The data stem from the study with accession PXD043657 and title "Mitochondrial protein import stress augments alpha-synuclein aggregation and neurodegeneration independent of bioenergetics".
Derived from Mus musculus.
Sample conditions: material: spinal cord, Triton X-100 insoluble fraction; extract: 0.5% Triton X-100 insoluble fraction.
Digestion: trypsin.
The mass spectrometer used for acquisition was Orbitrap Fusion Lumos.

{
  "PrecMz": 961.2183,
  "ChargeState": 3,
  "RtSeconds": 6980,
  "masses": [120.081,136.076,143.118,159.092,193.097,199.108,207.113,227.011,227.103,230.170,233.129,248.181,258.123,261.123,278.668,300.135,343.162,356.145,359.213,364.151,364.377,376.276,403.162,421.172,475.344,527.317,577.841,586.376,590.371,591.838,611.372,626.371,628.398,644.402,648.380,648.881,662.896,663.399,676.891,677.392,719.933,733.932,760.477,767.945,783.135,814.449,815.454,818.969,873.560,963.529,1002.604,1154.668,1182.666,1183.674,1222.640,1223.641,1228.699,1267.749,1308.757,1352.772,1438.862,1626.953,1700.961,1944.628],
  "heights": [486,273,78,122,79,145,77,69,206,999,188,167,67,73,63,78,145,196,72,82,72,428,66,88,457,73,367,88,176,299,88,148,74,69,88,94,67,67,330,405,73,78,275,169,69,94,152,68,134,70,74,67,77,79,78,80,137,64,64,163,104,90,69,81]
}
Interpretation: [+229.1629]-ELRPTLNELGISTPEELGLDK[+229.1629]V [very strong, 99%]
Molecular formula: C122[13C]8H219N29[15N]2O41; Theoretical neutral mass: 2880.6214 Da; Matched intensity: 48%; Bond coverage: 12 of 21; Source protein: Cytochrome c oxidase subunit 5A, mitochondrial (Cox5a, P12787); Location: 125-146; Precursor neutral mass: 2880.633 Da; Specificity: one end was not made by the enzyme
Marked peaks: 475.34 (y2), 590.37 (y3), 760.48 (y5), 873.56 (y6), 1002.60 (y7), 1228.70 (y9), 359.21 (b1), 628.40 (b3), 527.32 (b7^2), 1182.67 (b8), 591.84 (b8^2), 648.38 (b9^2), 1352.77 (b10), 676.89 (b10^2), 611.37 (b3-NH3), 767.95 (b12-H2O^2), 1154.67 (a8), 356.15 (internal PEE), 586.38 (internal LDK[+229.1629]), 230.17 (whole tag), 648.88 (b9^2 13C), 677.39 (b10^2 13C), 1183.67 (b8 13C)